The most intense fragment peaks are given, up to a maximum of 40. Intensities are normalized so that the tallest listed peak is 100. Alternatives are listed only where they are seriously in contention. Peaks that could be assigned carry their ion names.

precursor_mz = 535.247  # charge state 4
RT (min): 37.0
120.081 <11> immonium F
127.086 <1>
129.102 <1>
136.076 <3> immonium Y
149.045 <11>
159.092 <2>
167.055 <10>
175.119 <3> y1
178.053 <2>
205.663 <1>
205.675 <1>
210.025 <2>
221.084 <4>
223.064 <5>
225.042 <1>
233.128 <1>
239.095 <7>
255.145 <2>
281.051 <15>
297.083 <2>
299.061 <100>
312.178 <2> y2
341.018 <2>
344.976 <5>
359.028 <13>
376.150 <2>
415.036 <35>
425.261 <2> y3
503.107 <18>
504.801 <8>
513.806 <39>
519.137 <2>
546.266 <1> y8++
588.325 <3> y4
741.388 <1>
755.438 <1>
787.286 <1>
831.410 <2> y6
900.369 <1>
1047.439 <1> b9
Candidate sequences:
- FGC[Carbamidomethyl]ETHAMLPYDQYLHR	very likely, 90%
Formula: C95H136N26O27S2
Calculated monoisotopic mass: 2136.9510 Da
Intensity explained: 8%
Bond coverage: 6 of 16
Protein's organism: Homo sapiens
Order not fixed by the main ion series: F1-L9, P10-Y11, D12-Q13

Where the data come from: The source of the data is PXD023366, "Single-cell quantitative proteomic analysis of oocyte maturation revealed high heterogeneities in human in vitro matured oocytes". Organism of origin: Homo sapiens. Conditions of this sample: material: oocyte (single cell); time: germinal vesicle stage; treatment: none (immature). Peptides were generated by digestion with trypsin. The mass spectrometer used was Q Exactive HF, with HCD as the fragmentation method.